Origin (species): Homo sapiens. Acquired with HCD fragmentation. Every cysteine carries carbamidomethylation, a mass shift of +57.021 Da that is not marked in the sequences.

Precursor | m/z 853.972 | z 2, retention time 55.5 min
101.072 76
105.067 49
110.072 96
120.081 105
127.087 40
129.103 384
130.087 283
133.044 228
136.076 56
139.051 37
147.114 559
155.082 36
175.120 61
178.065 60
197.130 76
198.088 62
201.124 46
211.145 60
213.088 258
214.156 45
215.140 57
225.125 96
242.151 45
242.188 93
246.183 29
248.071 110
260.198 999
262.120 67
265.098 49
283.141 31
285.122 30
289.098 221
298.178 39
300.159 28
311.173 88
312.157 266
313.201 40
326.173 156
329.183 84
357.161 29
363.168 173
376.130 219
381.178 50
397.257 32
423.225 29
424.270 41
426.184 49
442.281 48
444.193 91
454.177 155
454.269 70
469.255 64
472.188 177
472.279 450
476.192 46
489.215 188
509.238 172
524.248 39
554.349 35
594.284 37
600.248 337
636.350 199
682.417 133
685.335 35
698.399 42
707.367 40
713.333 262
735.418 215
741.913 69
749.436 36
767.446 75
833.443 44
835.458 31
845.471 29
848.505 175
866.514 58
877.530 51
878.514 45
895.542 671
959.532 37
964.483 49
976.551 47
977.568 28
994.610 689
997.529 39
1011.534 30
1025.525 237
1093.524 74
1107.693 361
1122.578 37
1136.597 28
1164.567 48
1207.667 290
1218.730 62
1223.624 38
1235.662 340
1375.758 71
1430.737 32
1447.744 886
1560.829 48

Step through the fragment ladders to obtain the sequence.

The precursor at m/z 853.972, charge 2+, has a neutral mass of 1705.929 Da.

y ladder, starting at 19.018 for water plus a proton, read from the C-terminus:
y1 147.114: +128.096 = K
y2 260.198: +113.084 = L/I
y4 472.279: +212.081 = a mass that would fit D + P
y6 682.417: +210.138 = a mass that would fit L/I + P
y8 895.542: +213.125 = a mass that would fit G + R, or N + V
y9 994.610: +99.068 = V
y10 1107.693: +113.083 = L/I
How far from the last y ion to MH+? 599.24 = an open gap

b series, N-terminal end first, starting from the mass of a proton (1.007):
b? 225.125: +224.118 = an open gap
b? 312.157: +87.032 = S
b? 472.188: +160.031 = C(+57.02)
b? 600.248: +128.060 = Q
b? 713.333: +113.085 = L/I
b? 1025.525: +312.192 = a gap consistent with R + R
b? 1122.578: +97.053 = P
b? 1235.662: +113.084 = L/I
b? 1447.744: +212.082 = a mass that would fit D + P
b? 1560.829: +113.085 = L/I
Remaining mass between the last b ion and MH+ - H2O: 128.10 = K

That gives [224.118 Da]SCQLV[213.125 Da]PL[212.082 Da]LK; these steps do not settle the rest. Each L may be isoleucine.

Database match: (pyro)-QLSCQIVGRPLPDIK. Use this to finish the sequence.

224.118: (pyro)-QL, 224.116 by calculation
213.125: GR, 213.123 by calculation
212.082: PD, 212.080 by calculation
Peptide mass: 1705.919 Da (calculated).

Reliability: very high, 99%
Fragment matches: 101.072: immonium Q; 129.103: y1-H2O; 130.087: y1-NH3; 133.044: immonium C(cam); 147.114: y1; 197.130: a2; 201.124: int(LS); 211.145: int(PL); 213.088: int(PD); 214.156: int(QI-CO); 225.125: b2; 242.151: int(QI); 242.188: y2-H2O; 248.071: int(SC); 260.198: y2; 289.098: int(CQ); 312.157: b3; 313.201: int(VGR); 326.173: int(LPD); 376.130: int(SCQ); 423.225: int(PLPD); 424.270: int(GRPL); 444.193: a4; 454.177: b4-H2O; 454.269: y4-H2O; 472.188: b4; 472.279: y4; 489.215: int(LSCQ); 554.349: y10++; 600.248: b5; 682.417: y6; 685.335: a6; 698.399: y12++; 713.333: b6; 741.913: y13++; 877.530: y8-H2O; 878.514: y8-NH3; 895.542: y8; 994.610: y9; 997.529: a9; 1025.525: b9; 1107.693: y10; 1122.578: b10; 1207.667: a11; 1218.730: y11-NH3; 1235.662: b11; 1447.744: b13; 1560.829: b14